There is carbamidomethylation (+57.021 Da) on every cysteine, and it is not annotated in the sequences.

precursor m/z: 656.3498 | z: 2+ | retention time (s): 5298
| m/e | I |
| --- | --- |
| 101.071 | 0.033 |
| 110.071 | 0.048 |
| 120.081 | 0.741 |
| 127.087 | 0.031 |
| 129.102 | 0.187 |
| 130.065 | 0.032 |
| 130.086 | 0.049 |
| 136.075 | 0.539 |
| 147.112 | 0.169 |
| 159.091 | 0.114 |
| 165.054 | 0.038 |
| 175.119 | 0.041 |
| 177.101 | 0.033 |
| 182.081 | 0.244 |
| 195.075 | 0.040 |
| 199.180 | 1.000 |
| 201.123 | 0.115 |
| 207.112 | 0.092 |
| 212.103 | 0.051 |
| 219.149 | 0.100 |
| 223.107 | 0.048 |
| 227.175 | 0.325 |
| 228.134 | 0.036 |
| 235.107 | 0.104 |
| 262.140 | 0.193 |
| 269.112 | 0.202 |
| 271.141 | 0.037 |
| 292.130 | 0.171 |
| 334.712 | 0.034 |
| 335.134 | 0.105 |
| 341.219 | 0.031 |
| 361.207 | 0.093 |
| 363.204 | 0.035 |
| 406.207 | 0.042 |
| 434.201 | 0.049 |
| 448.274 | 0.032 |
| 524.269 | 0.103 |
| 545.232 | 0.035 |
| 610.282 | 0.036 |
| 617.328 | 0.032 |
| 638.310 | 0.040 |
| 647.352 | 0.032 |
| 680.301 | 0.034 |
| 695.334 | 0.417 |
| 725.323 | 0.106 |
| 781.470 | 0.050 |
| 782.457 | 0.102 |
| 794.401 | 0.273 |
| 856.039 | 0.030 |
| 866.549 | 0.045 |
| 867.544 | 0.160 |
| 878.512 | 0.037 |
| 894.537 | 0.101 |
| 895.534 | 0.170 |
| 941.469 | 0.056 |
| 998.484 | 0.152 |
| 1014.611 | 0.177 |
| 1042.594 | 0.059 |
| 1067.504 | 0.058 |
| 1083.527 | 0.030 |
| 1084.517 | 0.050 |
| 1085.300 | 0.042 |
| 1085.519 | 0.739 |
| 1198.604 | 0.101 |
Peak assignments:
147.112 y1+ +K
262.140 y2+ +D
361.207 y3+ +V
524.269 y4+ +Y
638.310 y5+ +N
695.334 y6+ +G
794.401 y7+ +V
941.469 y8+ +F
998.484 y9+ +G
1085.519 y10+ +S
1198.604 y11+ +L
227.175 b2+ +IL
129.102 y1-H2O+
130.086 y1-NH3+
1067.504 y10-H2O+
199.180 a2+
201.123 internal LS
271.141 internal VGN
292.130 internal SGF
335.134 internal GNY
434.201 internal VGNY
120.081 imm F
136.075 imm Y
Potential peptides:
1. ILSGFVGNYVDK (high)
Mods: none
Precursor mass error: -1.5 ppm
Matched intensity: 67%
Backbone bonds with an ion: 11 of 11
From protein: MTCH (MEDL_12121, A0A8S3QQS7)
Order taken from the database: none

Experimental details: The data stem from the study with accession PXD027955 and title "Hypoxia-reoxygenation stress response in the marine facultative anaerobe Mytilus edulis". Species of origin: Mytilus edulis. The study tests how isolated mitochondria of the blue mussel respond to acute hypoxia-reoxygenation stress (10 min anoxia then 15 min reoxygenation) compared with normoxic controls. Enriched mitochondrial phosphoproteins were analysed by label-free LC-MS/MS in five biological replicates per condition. Sample details: material: digestive gland mitochondria; extract: phosphoprotein enrichment; treatment: normoxic control. Cleaved with trypsin. Analysis was carried out on Q Exactive.